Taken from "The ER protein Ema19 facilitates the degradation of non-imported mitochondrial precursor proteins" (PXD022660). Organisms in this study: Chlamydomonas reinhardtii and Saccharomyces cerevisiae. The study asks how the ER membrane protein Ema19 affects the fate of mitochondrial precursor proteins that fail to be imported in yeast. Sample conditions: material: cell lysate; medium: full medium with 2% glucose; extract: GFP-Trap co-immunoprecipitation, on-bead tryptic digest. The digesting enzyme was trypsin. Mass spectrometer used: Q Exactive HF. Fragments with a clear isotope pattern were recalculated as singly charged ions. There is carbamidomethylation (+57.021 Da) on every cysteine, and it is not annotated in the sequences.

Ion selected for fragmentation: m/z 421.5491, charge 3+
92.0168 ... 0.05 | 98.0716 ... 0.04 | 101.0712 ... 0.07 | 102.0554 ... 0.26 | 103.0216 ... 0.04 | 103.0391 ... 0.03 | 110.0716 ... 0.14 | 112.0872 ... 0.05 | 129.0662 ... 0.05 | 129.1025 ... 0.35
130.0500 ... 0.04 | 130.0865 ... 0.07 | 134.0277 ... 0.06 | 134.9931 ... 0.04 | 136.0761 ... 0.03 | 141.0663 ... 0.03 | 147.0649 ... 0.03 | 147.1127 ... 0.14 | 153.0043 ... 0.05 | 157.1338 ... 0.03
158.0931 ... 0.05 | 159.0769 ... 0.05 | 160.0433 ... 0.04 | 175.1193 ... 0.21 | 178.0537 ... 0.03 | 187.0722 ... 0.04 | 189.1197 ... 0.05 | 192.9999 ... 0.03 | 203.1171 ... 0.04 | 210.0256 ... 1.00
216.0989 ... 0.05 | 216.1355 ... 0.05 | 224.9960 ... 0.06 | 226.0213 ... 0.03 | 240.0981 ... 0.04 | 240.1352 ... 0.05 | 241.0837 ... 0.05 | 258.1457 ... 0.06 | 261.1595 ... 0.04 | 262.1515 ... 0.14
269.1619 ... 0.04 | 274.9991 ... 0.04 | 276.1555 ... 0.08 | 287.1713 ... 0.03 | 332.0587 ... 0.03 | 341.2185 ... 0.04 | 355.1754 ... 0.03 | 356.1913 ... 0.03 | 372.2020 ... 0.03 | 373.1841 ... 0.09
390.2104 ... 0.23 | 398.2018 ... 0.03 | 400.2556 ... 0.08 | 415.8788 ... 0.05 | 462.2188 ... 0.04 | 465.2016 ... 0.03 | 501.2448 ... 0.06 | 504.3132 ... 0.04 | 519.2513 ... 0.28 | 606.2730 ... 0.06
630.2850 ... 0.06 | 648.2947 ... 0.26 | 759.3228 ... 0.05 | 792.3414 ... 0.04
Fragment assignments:
- y1 +R, 175.1193
- y2 +S, 262.1515
- y3 +Q, 390.2104
- y4 +E, 519.2513
- y5 +E, 648.2947
- b2 +SK, 216.1355
- b3 +A, 287.1713
- b4 +L, 400.2556
- b9++, 501.2448
- y1-NH3, 158.0931
- y3-H2O, 372.2020
- y3-NH3, 373.1841
- y5-H2O, 630.2850
- y6-NH3, 759.3228
- b3-H2O, 269.1619
- precursor-NH3+++, 415.8788
- immonium Q, 101.0712
- immonium E, 102.0554
- immonium R-NH3, 112.0872
Ranking:
#1 SKALSQEEQSR [almost certain]
Molecular formula: C50H87N17O21
Theoretical neutral mass: 1261.6262 Da
Bonds covered: 8 of 10
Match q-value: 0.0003
Species: Saccharomyces cerevisiae
Residues whose order the peaks leave open: S1-K2, S5-Q6